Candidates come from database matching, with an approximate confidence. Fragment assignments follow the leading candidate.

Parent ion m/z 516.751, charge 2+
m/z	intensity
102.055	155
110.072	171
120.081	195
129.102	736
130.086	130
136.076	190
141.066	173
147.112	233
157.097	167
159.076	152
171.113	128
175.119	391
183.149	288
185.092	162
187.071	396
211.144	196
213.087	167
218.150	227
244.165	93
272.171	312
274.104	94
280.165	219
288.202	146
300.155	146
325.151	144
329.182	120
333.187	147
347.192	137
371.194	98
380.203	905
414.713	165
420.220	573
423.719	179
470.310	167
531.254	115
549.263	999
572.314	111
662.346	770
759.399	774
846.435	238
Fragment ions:
102.055	Imm-E
157.097	internal SP-CO
159.076	a2
175.119	y1
183.149	internal PL-CO
185.092	internal SP
187.071	b2
211.144	internal PL
274.104	b3
333.187	y3
371.194	y7-H2O++
380.203	y7++
414.713	y8-H2O++
420.220	y4
423.719	y8++
531.254	y5-H2O
549.263	y5
662.346	y6
759.399	y7
846.435	y8
Proposed sequence: ADSPLESGTR, probability 99%
Modifications: none
Elemental formula: C41H69N13O18
Calculated monoisotopic mass: 1031.4884 Da
Share of listed intensity explained: 64%
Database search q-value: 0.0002
Protein: Glycosylphosphatidylinositol-anchored high density lipoprotein-binding protein 1 (Gpihbp1, Q9D1N2)

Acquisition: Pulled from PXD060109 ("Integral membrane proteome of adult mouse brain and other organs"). Sample origin: Mus musculus. Conditions of this sample: genotype: wild type; material: heart; extract: integral membrane fraction (carbonate-extracted); time: adult. Proteolysis was carried out with trypsin.